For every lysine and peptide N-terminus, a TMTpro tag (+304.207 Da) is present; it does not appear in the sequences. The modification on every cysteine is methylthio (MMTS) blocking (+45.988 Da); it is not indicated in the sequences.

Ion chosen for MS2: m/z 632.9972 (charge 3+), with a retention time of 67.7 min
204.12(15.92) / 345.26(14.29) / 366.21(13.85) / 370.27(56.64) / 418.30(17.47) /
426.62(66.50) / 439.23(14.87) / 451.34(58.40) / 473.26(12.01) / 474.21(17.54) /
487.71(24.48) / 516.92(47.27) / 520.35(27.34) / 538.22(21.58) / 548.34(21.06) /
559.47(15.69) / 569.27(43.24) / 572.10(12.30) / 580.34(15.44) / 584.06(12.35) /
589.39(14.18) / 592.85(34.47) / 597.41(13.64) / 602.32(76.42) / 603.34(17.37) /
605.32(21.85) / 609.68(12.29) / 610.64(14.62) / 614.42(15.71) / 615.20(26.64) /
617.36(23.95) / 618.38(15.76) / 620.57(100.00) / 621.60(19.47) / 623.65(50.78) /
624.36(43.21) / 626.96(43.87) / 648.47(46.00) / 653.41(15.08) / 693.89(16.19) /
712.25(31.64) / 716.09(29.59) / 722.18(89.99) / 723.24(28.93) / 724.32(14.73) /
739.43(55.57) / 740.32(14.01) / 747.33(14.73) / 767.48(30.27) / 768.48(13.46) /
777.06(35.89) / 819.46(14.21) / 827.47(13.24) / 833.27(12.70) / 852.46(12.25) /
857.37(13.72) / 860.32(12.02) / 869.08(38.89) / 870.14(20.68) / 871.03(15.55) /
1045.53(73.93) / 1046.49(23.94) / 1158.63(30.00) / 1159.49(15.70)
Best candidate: LSDFYDIHQEIGR
Assignment confidence: 99%
Next best: none
Modifications: only the fixed ones
Chemical formula: C79[13C]7H130N20[15N]2O26
Intensity explained: 38%
Backbone bonds with an ion: 7 of 12
Protein: Striated muscle preferentially expressed protein kinase (SPEG, Q15772)
Taxon: Homo sapiens
Fragment matches: y3 345.26 | y4 474.21 | y5 602.32 | y6 739.43 | y6(2+) 370.27 | y7 852.46 | b1 418.30 | b4 767.48 | b6 1045.53 | b7 1158.63 | b8(2+) 648.47 | b9(2+) 712.25 | b10(2+) 777.06 | y7(2+) or y10(3+) 426.62 | p-18(3+) 626.96 | y5+i 603.34 | b4+i 768.48 | b6+i 1046.49 | b7+i 1159.49

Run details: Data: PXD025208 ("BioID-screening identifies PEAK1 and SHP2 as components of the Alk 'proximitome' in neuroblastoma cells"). Sample source (organism): Homo sapiens. The study used BioID proximity labelling to identify proteins near the receptor tyrosine kinase ALK in neuroblastoma cells. Cells expressing inducible ALK-BirA* fusions were stimulated with ALKAL ligands with or without the ALK inhibitor lorlatinib. Biotinylated proteins were pulled down and quantified by TMT multiplexing. Recorded for this sample: strain: neuroblastoma cell line expressing inducible ALK-BirA*; material: cells; extract: streptavidin pull-down of biotinylated proteins. Protease used: trypsin. Instrument and fragmentation method: Orbitrap Fusion Lumos, CID. Expect fragment mass errors of up to 0.5 m/z.